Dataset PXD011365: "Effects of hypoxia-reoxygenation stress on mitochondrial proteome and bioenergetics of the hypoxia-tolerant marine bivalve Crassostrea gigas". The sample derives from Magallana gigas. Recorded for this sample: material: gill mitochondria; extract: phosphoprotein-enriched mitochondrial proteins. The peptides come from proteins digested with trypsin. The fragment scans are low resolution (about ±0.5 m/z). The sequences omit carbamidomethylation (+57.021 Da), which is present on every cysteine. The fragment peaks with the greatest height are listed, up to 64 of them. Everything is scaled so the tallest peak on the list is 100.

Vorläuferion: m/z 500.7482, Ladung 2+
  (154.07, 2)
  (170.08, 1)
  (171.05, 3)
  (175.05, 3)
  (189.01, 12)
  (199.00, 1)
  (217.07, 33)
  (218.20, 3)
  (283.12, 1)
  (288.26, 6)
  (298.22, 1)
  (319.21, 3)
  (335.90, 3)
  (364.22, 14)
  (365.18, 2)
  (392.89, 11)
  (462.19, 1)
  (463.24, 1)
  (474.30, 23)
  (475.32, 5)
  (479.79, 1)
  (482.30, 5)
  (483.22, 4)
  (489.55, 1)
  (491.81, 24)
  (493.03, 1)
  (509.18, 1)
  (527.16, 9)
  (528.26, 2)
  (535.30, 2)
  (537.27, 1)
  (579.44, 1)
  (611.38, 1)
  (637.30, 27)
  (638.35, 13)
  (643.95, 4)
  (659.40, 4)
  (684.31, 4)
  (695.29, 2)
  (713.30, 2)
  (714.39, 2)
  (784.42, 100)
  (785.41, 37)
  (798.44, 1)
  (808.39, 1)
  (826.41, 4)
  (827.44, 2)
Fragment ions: 175.05 [y1 +R]; 288.26 [y2 +L]; 474.30 [y3 +W]; 637.30 [y4 +Y]; 319.21 [y4^2]; 784.42 [y5 +F]; 392.89 [y5^2]; 217.07 [b2 +SE]; 364.22 [b3 +F]; 527.16 [b4 +Y]; 713.30 [b5 +W]; 826.41 [b6 +L]; 189.01 [a2]; 491.81 [precursor-18^2]; 365.18 [b3+i]; 475.32 [y3+i]; 528.26 [b4+i]; 638.35 [y4+i]; 785.41 [y5+i]; 827.44 [b6+i]
Best match: SEFYWLR
Match confidence: 99%
Molecular formula: C49H65N11O12
Precursor error: +0.4 ppm
Share of listed intensity explained: 86%
Precursor neutral mass: 999.482 Da
Order not fixed by the main ion series: S1-E2